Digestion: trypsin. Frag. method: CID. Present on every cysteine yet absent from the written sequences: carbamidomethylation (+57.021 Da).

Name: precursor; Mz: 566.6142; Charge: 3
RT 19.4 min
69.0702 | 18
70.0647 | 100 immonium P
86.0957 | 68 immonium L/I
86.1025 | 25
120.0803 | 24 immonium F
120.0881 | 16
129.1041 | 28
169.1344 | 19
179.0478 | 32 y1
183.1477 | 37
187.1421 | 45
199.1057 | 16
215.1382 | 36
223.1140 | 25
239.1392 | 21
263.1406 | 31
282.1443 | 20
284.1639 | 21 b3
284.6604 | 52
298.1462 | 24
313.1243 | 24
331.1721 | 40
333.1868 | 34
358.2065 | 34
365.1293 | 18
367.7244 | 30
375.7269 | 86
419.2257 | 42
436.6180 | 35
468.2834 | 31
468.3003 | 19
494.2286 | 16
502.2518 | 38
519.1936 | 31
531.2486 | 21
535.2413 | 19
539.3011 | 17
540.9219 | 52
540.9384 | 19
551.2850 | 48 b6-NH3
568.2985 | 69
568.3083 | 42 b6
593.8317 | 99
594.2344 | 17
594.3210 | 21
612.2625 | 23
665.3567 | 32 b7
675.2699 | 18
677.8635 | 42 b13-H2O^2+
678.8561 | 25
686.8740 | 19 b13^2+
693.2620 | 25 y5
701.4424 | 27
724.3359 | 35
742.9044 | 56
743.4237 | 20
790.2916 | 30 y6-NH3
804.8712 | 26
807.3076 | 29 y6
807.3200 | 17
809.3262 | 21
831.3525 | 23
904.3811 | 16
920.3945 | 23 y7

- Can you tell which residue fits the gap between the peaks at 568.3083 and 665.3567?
  The peaks are 97.0484 apart, matching proline (P) with residue mass 97.0528.

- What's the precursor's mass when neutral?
  The expression (m/z − 1.00728) × 3 evaluates to 1696.821 Da.

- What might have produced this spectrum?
  SPVGVQPILNEHTFC
Reliability: 0.99
Competing matches: none found

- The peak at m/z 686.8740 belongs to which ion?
  The annotation at m/z 686.8740 is b13^2+, which stands for the first 13 residues (SPVGVQPILNEHT), charge 2+.

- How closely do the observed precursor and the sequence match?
  Error in ppm: -2.1 (calculated m/z 566.6154).

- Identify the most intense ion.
  m/z 70.0647 is due to immonium P, that is, the immonium ion of proline.